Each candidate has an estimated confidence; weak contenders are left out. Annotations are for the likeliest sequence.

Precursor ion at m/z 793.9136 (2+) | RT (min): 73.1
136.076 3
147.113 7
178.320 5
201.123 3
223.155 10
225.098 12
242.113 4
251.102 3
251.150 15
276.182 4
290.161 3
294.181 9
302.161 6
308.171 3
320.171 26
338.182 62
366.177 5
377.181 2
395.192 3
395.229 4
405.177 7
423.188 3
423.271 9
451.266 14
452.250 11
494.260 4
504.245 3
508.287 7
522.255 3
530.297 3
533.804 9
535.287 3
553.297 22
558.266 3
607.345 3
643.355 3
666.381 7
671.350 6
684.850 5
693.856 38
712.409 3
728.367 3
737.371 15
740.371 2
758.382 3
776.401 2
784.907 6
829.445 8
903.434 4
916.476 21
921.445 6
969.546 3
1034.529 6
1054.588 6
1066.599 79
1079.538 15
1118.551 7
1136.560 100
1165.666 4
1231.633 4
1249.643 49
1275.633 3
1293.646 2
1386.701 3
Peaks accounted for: 147.113 -> y1+, 294.181 -> y2+, 395.229 -> y3+, 452.250 -> y4+, 553.297 -> y5+, 666.381 -> y6+, 829.445 -> y7+, 916.476 -> y8+, 1079.538 -> y9+, 1136.560 -> y10+, 1249.643 -> y11+, 1386.701 -> y12+, 693.856 -> y12++, 737.371 -> y13++, 201.123 -> b2+, 338.182 -> b3+, 451.266 -> b4+, 508.287 -> b5+, 671.350 -> b6+, 758.382 -> b7+, 921.445 -> b8+, 1034.529 -> b9+, 1293.646 -> b12+, 535.287 -> y5-H2O+, 1118.551 -> y10-H2O+, 1231.633 -> y11-H2O+, 684.850 -> y12-H2O++, 728.367 -> y13-H2O++, 320.171 -> b3-H2O+, 740.371 -> b7-H2O+, 903.434 -> b8-H2O+, 1275.633 -> b12-H2O+, 423.271 -> a4+, 643.355 -> a6+, 784.907 -> precursor-H2O++, 223.155 -> int HL-CO, 225.098 -> int SH, 251.102 -> int YS, 251.150 -> int HL, 308.171 -> int HLG, 136.076 -> imm. Y
Sequence: ISHLGYSYITGTFK
Estimated probability: 0.99
Mods: none
Molecular formula: C75H111N17O21
Precursor mass error: -0.9 ppm
Bond coverage: 13 of 13
Residues whose order the peaks leave open: none

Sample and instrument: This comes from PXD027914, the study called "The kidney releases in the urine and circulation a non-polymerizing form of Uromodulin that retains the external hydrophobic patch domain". Experimental condition: organism: Homo sapiens; method: Orbitrap Fusion Lumos, trypsin digest, EThcD. The sample was digested using trypsin. Fragmentation method: HCD.